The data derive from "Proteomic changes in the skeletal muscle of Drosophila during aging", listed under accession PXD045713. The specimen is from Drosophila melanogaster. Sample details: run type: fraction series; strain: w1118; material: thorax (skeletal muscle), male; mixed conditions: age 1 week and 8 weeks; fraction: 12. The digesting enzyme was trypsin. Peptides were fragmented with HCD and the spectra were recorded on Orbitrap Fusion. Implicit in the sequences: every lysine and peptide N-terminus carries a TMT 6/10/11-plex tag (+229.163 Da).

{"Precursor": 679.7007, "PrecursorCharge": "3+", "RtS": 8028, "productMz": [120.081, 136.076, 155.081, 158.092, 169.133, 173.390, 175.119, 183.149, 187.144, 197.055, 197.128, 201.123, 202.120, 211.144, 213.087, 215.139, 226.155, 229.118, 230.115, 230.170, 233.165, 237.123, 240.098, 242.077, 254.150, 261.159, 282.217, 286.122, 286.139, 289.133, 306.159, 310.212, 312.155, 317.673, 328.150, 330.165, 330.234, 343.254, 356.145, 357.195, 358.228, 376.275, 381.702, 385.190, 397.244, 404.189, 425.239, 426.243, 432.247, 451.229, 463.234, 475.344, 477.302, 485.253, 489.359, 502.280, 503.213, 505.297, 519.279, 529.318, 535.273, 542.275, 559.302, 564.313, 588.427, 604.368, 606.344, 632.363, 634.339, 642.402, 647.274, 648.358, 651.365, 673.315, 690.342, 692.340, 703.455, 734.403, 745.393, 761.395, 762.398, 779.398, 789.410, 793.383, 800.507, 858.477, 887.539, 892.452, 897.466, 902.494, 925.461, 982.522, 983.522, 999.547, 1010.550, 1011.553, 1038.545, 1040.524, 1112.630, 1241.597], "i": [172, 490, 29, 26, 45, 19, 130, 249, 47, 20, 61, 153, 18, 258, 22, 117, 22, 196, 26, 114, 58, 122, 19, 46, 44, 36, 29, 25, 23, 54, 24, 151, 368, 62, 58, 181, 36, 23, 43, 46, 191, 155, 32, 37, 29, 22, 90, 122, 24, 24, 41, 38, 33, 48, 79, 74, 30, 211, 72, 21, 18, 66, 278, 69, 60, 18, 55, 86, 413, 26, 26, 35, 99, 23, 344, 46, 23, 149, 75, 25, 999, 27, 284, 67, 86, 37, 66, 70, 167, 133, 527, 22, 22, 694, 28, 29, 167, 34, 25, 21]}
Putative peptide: QFEQYLPLVMGPVMR, near certain
Monoisotopic mass: 2036.0790 Da; Explained intensity: 66%; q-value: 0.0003; Protein: FI07923p (Karybeta3, Q9VN44); Location: 619-633; Species: Drosophila melanogaster; Measured neutral mass: 2036.080 Da; Residues the ladder does not order: P12-V13
Peak annotations: 762.398 is b4; 999.547 is y9; 925.461 is b5; 136.076 is imm Y; 634.339 is b3; 690.342 is y6; 789.410 is y7; 559.302 is y5; 211.144 is int. LP; 183.149 is int. LP-CO; 505.297 is b2; 358.228 is b1; 120.081 is imm F; 1038.545 is b6; 897.466 is a5; 310.212 is int. PLV; 734.403 is a4; 902.494 is y8; 175.119 is y1; 230.170 is tag ion; 502.280 is y4; 542.275 is y5-NH3; 197.128 is int. PV; 606.344 is a3; 289.133 is y2-NH3; 485.253 is y4-NH3; 169.133 is int. PV-CO; 254.150 is int. GPV; 385.190 is int. VMGP; 330.234 is a1; 477.302 is a2; 1011.553 is a6 isotope; 155.081 is int. GP; 1010.550 is a6; 158.092 is y1-NH3; 1112.630 is y10; 286.122 is int. MGP; 306.159 is y2; 673.315 is y6-NH3; 983.522 is y9-NH3 isotope; 982.522 is y9-NH3